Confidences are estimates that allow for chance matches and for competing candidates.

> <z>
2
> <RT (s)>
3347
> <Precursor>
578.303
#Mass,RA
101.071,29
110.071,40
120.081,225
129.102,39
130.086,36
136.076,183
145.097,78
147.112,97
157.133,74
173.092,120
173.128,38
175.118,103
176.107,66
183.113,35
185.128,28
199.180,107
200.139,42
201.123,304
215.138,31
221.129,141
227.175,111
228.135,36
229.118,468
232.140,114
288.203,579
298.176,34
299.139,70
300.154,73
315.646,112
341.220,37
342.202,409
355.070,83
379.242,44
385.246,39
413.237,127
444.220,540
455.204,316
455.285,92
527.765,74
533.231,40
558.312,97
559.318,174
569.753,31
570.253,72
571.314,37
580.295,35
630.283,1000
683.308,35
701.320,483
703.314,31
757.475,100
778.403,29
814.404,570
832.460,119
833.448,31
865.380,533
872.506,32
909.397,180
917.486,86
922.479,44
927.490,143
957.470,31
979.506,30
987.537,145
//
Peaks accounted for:
157.133 → int. LA-CO
175.118 → y1
185.128 → int. LA
199.180 → int. LI-CO
201.123 → a2
227.175 → int. LI
229.118 → b2
232.140 → y2
315.646 → y6²⁺
342.202 → b3
455.285 → b4
533.231 → y5
630.283 → y6
683.308 → y7-H2O
701.320 → y7
814.404 → y8
927.490 → y9
Proposed sequence: N[+0.9840]LILAPGEDGR (0.98)
PTMs: deamidation on N1; Matched intensity: 45%; Bonds covered: 7 of 10; Protein match: Neurofascin (Nfasc, P97685); Taxon: Rattus norvegicus

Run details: The sample analysed here came from Rattus norvegicus. The sample: strain: Sprague-Dawley; material: primary hippocampal neurons; extract: streptavidin pull-down of biotinylated proteins. The digest was prepared with trypsin. Fragmentation method: HCD.